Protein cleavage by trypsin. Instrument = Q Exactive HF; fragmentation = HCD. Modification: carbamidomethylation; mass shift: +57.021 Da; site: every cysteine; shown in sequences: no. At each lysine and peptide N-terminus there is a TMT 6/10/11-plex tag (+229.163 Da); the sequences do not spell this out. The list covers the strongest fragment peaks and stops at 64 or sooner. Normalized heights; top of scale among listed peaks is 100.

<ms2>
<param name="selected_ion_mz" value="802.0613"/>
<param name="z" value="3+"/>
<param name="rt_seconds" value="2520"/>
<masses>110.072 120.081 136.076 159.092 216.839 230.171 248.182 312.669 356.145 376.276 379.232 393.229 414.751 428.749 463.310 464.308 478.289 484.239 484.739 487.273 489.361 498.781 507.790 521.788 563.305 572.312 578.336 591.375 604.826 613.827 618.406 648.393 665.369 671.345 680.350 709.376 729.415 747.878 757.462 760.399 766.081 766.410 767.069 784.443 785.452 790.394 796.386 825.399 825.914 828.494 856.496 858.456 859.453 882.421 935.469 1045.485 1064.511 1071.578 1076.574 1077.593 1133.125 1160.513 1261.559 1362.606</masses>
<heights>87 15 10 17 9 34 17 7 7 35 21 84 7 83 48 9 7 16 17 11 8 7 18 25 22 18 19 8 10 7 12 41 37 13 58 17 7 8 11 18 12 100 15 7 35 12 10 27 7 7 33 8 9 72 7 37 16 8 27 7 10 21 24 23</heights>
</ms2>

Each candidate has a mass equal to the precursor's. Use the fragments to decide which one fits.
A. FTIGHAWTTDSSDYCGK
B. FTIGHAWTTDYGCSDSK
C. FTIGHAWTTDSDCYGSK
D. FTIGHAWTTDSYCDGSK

Chosen: B (FTIGHAWTTDYGCSDSK). The matched b and y ions number 15 for A, 21 for B, 16 for C and 16 for D.

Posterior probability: 99%
What each peak is: [(110.072, "imm H"), (120.081, "imm F"), (136.076, "imm Y"), (159.092, "imm W"), (230.171, "whole tag"), (376.276, "y1"), (393.229, "b5^2"), (428.749, "b6^2"), (463.310, "y2"), (478.289, "b2"), (521.788, "b7^2"), (563.305, "b8-H2O^2"), (572.312, "b8^2"), (578.336, "y3"), (591.375, "b3"), (613.827, "b9-H2O^2"), (648.393, "b4"), (665.369, "y4"), (671.345, "b10-H2O^2"), (680.350, "b10^2"), (757.462, "a5"), (785.452, "b5"), (790.394, "b12^2"), (796.386, "prec-NH3^3"), (825.399, "y5"), (828.494, "a6"), (856.496, "b6"), (882.421, "y6"), (1045.485, "y7"), (1160.513, "y8"), (1261.559, "y9"), (1362.606, "y10")]